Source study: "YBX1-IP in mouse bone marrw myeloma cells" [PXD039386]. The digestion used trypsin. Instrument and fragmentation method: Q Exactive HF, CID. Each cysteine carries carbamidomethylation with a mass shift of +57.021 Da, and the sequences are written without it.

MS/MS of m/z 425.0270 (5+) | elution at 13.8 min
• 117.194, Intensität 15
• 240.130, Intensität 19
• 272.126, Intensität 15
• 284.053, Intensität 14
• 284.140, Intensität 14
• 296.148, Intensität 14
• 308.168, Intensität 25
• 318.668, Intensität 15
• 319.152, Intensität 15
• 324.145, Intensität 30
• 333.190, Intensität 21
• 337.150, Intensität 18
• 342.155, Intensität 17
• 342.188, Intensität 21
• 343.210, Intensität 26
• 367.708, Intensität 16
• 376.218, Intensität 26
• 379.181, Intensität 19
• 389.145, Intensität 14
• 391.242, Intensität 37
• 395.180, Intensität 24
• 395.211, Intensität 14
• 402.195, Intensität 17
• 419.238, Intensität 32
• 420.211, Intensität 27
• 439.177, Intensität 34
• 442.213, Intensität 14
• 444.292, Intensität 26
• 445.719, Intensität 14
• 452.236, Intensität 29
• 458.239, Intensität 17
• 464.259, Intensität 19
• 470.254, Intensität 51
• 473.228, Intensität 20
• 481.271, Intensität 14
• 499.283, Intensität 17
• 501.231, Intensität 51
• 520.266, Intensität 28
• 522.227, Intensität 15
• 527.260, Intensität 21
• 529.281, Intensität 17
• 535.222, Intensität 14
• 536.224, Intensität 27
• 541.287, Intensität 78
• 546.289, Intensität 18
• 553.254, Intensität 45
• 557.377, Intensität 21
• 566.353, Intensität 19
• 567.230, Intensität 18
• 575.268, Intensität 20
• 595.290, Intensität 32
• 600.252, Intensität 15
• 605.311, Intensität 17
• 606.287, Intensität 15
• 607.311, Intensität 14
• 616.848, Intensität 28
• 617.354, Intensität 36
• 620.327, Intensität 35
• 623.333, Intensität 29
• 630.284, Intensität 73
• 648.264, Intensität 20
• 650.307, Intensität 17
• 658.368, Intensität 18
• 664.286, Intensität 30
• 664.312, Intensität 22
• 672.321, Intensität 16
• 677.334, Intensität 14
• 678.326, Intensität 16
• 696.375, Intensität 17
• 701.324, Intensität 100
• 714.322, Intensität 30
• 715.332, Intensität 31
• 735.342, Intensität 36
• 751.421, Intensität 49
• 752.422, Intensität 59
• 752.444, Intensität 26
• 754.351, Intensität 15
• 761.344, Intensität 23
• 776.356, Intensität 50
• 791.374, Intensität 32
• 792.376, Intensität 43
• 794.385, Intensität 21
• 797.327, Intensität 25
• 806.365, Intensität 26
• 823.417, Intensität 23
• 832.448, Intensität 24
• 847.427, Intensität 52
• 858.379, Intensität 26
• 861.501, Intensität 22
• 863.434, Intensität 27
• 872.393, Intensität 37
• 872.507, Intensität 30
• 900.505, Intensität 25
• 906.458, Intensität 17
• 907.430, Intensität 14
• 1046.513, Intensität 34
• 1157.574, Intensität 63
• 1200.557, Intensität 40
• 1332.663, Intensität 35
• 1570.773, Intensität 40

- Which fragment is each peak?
  b5-17^2 (324.15), y2 (333.19), y6-17^2 (367.71), y6^2 (376.22), b3-17 (395.21), y3-18 (452.24), y3 (470.25), b4 (527.26), y4 (541.29), y10^2 (616.85), y10^2 iso1 (617.35), b5 (664.31), b11-17^2 (677.33), y6 (751.42), b6 (792.38), b7-17 (872.39)

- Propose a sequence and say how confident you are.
  KPWDHQPPQQKPLAHWK
Match probability: 0.99
Other candidates: none

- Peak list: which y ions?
  y2, y3, y4, y6 and y10.

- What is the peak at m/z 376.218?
  The peak at m/z 376.218 is assigned to y6^2, which represents the last 6 residues (PLAHWK), charge 2+.

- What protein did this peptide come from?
  Prolyl 3-hydroxylase 3 (P3h3, Q8CG70), residues 424 to 440.